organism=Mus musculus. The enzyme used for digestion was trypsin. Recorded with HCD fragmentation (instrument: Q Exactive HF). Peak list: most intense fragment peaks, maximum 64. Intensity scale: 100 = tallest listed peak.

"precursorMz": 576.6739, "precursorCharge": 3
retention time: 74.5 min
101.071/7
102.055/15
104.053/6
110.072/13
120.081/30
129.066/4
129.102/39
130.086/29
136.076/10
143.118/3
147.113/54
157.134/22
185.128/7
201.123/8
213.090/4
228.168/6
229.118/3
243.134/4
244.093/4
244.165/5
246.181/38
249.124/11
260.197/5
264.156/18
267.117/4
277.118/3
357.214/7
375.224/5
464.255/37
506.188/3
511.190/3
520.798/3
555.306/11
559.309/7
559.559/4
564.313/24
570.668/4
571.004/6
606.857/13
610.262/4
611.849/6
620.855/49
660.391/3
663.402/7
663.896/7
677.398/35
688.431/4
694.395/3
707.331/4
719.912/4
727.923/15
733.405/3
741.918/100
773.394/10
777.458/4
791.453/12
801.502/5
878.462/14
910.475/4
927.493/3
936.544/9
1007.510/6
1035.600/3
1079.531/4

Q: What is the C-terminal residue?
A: Residue: lysine (K).

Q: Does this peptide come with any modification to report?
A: No, there is none to report.

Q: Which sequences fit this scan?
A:
1. VRRDLATDLSLIEVK [secure, 99%]

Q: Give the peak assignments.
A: 147.113 (y1 +K) | 246.181 (y2 +V) | 375.224 (y3 +E) | 688.431 (y6 +SLI) | 801.502 (y7 +L) | 264.156 (b4(2+)) | 927.493 (b8) | 464.255 (b8(2+)) | 520.798 (b9(2+) +L) | 564.313 (b10(2+) +S) | 620.855 (b11(2+) +L) | 677.398 (b12(2+) +I) | 741.918 (b13(2+) +E) | 791.453 (b14(2+) +V) | 129.102 (y1-H2O) | 130.086 (y1-NH3) | 357.214 (y3-H2O) | 120.081 (b2-NH3(2+)) | 694.395 (b6-NH3) | 910.475 (b8-NH3) | 555.306 (b10-H2O(2+)) | 611.849 (b11-H2O(2+)) | 733.405 (b13-NH3(2+)) | 570.668 (precursor-H2O(3+)) | 157.134 (LA-CO internal) | 185.128 (LA internal) | 201.123 (LS internal) | 229.118 (DL internal) | 243.134 (IE internal) | 102.055 (immonium E) | 571.004 (precursor-H2O(3+) iso1)

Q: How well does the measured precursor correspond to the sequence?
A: Since the calculated m/z is 576.6720, the error works out to +3.3 ppm.

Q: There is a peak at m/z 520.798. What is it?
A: That peak, m/z 520.798, is b9(2+): the first 9 residues (VRRDLATDL), charge 2+.

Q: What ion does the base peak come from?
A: Peak m/z 741.918 -> b13(2+): the first 13 residues (VRRDLATDLSLIE), charge 2+.